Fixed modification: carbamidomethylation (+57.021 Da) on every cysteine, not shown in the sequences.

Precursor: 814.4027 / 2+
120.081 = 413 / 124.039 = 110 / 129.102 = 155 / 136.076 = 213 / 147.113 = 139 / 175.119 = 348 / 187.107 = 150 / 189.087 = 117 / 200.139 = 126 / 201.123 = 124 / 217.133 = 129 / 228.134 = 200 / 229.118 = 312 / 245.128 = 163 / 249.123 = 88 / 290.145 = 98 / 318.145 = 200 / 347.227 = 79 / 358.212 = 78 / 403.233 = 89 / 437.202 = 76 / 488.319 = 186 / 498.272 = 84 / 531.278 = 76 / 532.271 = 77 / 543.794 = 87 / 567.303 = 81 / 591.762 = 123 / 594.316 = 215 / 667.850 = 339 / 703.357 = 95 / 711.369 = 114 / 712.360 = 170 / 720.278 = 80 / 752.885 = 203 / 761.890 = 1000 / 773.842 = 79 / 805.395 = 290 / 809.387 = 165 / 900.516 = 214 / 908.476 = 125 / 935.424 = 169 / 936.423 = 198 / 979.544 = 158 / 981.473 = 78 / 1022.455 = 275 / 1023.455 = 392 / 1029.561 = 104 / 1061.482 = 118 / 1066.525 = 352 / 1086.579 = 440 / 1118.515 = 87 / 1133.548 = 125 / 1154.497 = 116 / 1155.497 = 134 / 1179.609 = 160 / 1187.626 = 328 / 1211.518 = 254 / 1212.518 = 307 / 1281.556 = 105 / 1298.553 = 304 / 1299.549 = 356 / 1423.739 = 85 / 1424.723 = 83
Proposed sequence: GM[+15.9949]PFLGTVSYNAQAR (high)
PTMs: oxidation on M2
Calculated monoisotopic mass: 1626.7824 Da
Explained intensity: 21%
Bond coverage: 5 of 14
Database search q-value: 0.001
Peak annotations:
120.081 = 413 (immonium F) / 124.039 = 110 (?) / 129.102 = 155 (?) / 136.076 = 213 (immonium Y) / 147.113 = 139 (?) / 175.119 = 348 (y1) / 187.107 = 150 (?) / 189.087 = 117 (?) / 200.139 = 126 (?) / 201.123 = 124 (?) / 217.133 = 129 (?) / 228.134 = 200 (?) / 229.118 = 312 (?) / 245.128 = 163 (?) / 249.123 = 88 (?) / 290.145 = 98 (?) / 318.145 = 200 (?) / 347.227 = 79 (?) / 358.212 = 78 (int. PFL) / 403.233 = 89 (?) / 437.202 = 76 (?) / 488.319 = 186 (?) / 498.272 = 84 (b5-CH4SO) / 531.278 = 76 (?) / 532.271 = 77 (?) / 543.794 = 87 (?) / 567.303 = 81 (?) / 591.762 = 123 (?) / 594.316 = 215 (?) / 667.850 = 339 (?) / 703.357 = 95 (y13-H2O²⁺) / 711.369 = 114 (?) / 712.360 = 170 (y13²⁺) / 720.278 = 80 (?) / 752.885 = 203 (?) / 761.890 = 1000 (?) / 773.842 = 79 (?) / 805.395 = 290 (parent-H2O²⁺) / 809.387 = 165 (y7) / 900.516 = 214 (?) / 908.476 = 125 (?) / 935.424 = 169 (?) / 936.423 = 198 (?) / 979.544 = 158 (?) / 981.473 = 78 (?) / 1022.455 = 275 (?) / 1023.455 = 392 (?) / 1029.561 = 104 (?) / 1061.482 = 118 (?) / 1066.525 = 352 (y10) / 1086.579 = 440 (?) / 1118.515 = 87 (?) / 1133.548 = 125 (?) / 1154.497 = 116 (?) / 1155.497 = 134 (?) / 1179.609 = 160 (y11) / 1187.626 = 328 (?) / 1211.518 = 254 (?) / 1212.518 = 307 (?) / 1281.556 = 105 (?) / 1298.553 = 304 (?) / 1299.549 = 356 (?) / 1423.739 = 85 (y13) / 1424.723 = 83 (?)

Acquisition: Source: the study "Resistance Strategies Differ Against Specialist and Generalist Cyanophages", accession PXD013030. Sample conditions: organism: Synechococcus; treatment: cyanophage infection. The protease used was trypsin. Instrument: Q Exactive; fragmentation: HCD.